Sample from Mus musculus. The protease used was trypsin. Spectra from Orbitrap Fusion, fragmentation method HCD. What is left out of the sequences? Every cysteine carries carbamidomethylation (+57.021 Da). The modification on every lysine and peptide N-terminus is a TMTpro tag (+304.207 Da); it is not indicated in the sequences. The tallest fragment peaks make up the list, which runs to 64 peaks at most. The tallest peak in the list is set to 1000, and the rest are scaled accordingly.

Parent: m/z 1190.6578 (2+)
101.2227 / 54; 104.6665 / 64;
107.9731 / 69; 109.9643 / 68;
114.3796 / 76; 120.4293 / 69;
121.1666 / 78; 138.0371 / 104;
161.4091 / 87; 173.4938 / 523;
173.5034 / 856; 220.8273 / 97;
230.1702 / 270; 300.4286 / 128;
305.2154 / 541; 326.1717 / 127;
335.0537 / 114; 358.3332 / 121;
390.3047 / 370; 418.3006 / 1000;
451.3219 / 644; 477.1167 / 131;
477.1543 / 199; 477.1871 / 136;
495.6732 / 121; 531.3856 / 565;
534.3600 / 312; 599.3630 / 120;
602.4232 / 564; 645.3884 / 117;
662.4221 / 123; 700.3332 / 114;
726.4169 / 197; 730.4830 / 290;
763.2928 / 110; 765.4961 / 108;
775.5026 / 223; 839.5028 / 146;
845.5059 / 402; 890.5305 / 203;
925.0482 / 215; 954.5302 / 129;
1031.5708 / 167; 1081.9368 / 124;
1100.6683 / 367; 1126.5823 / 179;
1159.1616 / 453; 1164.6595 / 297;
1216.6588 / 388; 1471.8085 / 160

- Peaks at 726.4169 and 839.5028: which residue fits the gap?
  gap=113.0859; residue=leucine or isoleucine (L/I); residue mass=113.0841

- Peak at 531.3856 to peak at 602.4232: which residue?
  With a residue mass of 71.0371, alanine (A) matches the gap of 71.0376.

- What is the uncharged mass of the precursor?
  2379.301 Da, the result of (m/z minus 1.00728) times 2.

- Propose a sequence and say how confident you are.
  ILAQDGEGQPIDIQM(+15.99)K
How sure: very strong, 99%

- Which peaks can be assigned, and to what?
  tag ion at 305.2154, internal-PID at 326.1717, a1+ at 390.3047, b1+ at 418.3006, y1+ at 451.3219, b2+ at 531.3856, y2-CH4SO+ at 534.3600, b3+ at 602.4232, y3-CH4SO+ at 662.4221, y3+ at 726.4169, b4+ at 730.4830, y4-CH4SO+ at 775.5026, y4+ at 839.5028, b5+ at 845.5059, y5-CH4SO+ at 890.5305, y5+ at 954.5302, b7+ at 1031.5708, y7-CH4SO+ at 1100.6683, y7+ at 1164.6595, b9+ at 1216.6588, y11-CH4SO+ at 1471.8085